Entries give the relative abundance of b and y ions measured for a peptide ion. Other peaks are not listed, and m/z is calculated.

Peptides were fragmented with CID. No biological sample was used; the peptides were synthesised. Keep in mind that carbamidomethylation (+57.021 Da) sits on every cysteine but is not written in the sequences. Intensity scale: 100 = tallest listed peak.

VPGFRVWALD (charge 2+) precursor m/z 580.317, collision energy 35
(197.128,2.0) "b2+"
(247.129,6.0) "y2+"
(318.166,2.0) "y3+"
(401.218,1.0) "b4+"
(457.256,11.0) "b8++"
(504.245,3.0) "y4+"
(513.798,27.0) "b9++"
(530.782,100.0) "y9++"
(557.319,6.0) "b5+"
(656.388,6.0) "b6+"
(759.415,3.0) "y6+"
(842.467,11.0) "b7+"
(913.504,21.0) "b8+"
(963.505,15.0) "y8+"
(1026.588,3.0) "b9+"
(1060.557,5.0) "y9+"

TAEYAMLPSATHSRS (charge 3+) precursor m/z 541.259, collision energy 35
(173.092,9.0) "b2+"
(302.135,9.0) "b3+"
(373.183,1.0) "y7++"
(421.709,29.0) "y8++"
(465.198,7.0) "b4+"
(478.251,32.0) "y9++"
(486.242,2.0) "y4+"
(579.290,33.0) "y11++"
(587.290,1.0) "y5+"
(658.327,1.0) "y6+"
(660.822,82.0) "y12++"
(667.276,4.0) "b6+"
(725.343,100.0) "y13++"
(745.359,1.0) "y7+"
(758.864,1.0) "b14++"
(760.862,6.0) "y14++"
(780.360,2.0) "b7+"
(842.411,12.0) "y8+"

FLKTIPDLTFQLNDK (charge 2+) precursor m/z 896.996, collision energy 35
(389.255,2.0) "b3+"
(489.267,2.0) "y4+"
(490.302,4.0) "b4+"
(603.386,20.0) "b5+"
(617.325,1.0) "y5+"
(700.439,1.0) "b6+"
(764.394,3.0) "y6+"
(766.920,17.0) "y13++"
(815.466,6.0) "b7+"
(823.943,5.0) "b14++"
(865.441,14.0) "y7+"
(928.550,3.0) "b8+"
(978.525,9.0) "y8+"
(1029.598,2.0) "b9+"
(1093.552,3.0) "y9+"
(1176.666,1.0) "b10+"
(1190.605,100.0) "y10+"
(1303.689,13.0) "y11+"
(1304.725,4.0) "b11+"
(1404.737,18.0) "y12+"
(1417.809,2.0) "b12+"
(1531.852,1.0) "b13+"
(1532.832,2.0) "y13+"
(1646.879,2.0) "b14+"

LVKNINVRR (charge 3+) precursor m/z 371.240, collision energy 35
(175.119,7.0) "y1+"
(213.160,13.0) "b2+"
(228.152,1.0) "b4++"
(272.669,1.0) "y4++"
(329.211,5.0) "y5++"
(341.255,1.0) "b3+"
(386.233,42.0) "y6++"
(450.280,100.0) "y7++"
(455.298,2.0) "b4+"
(469.301,4.0) "b8++"
(499.815,75.0) "y8++"

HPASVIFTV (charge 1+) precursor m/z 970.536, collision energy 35
(306.156,5.0) "b3+"
(366.202,6.0) "y3+"
(393.188,3.0) "b4+"
(479.286,6.0) "y4+"
(492.257,19.0) "b5+"
(578.355,2.0) "y5+"
(605.341,67.0) "b6+"
(665.387,10.0) "y6+"
(736.424,30.0) "y7+"
(752.409,100.0) "b7+"
(833.477,80.0) "y8+"
(853.457,87.0) "b8+"

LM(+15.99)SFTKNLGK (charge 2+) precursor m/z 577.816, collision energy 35
(204.134,11.5) "y2+"
(261.127,15.4) "b2+"
(317.218,3.8) "y3+"
(348.159,7.7) "b3+"
(431.261,15.4) "y4+"
(447.756,26.9) "y8++"
(504.763,3.8) "b9++"
(521.273,50.0) "y9++"
(559.356,26.9) "y5+"
(660.404,26.9) "y6+"
(807.472,19.2) "y7+"
(838.413,3.8) "b7+"
(894.504,100.0) "y8+"
(951.497,11.5) "b8+"
(1008.518,15.4) "b9+"

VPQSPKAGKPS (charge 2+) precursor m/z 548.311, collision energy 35
(197.128,2.0) "b2+"
(203.103,32.0) "y2+"
(325.187,2.0) "b3+"
(342.706,2.0) "y7++"
(388.219,2.0) "y4+"
(412.219,7.0) "b4+"
(447.264,9.0) "b9++"
(450.251,8.0) "y9++"
(459.256,3.0) "y5+"
(495.790,8.0) "b10++"
(498.777,100.0) "y10++"
(509.272,2.0) "b5+"
(587.351,2.0) "y6+"
(637.367,3.0) "b6+"
(684.404,16.0) "y7+"
(708.404,3.0) "b7+"
(765.425,4.0) "b8+"
(771.436,15.0) "y8+"
(893.520,64.0) "b9+"
(899.495,5.0) "y9+"

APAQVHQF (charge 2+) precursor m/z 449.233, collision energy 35
(166.086,19.0) "y1+"
(169.097,8.0) "b2+"
(240.134,4.0) "b3+"
(265.640,2.0) "y4++"
(294.145,8.0) "y2+"
(302.664,1.0) "b6++"
(329.669,1.0) "y5++"
(365.188,8.0) "y6++"
(366.693,44.0) "b7++"
(368.193,8.0) "b4+"
(413.714,100.0) "y7++"
(431.204,24.0) "y3+"
(467.261,4.0) "b5+"
(530.272,14.0) "y4+"
(604.320,23.0) "b6+"
(658.331,8.0) "y5+"
(729.368,27.0) "y6+"
(732.379,22.0) "b7+"
(826.421,2.0) "y7+"

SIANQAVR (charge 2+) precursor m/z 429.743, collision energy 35
(175.119,11.0) "y1+"
(201.123,30.0) "b2+"
(272.160,7.0) "b3+"
(274.187,7.0) "y2+"
(329.685,13.0) "y6++"
(345.224,9.0) "y3+"
(386.203,4.0) "b4+"
(473.283,6.0) "y4+"
(514.262,3.0) "b5+"
(585.299,2.0) "b6+"
(587.326,15.0) "y5+"
(658.363,100.0) "y6+"
(684.367,4.0) "b7+"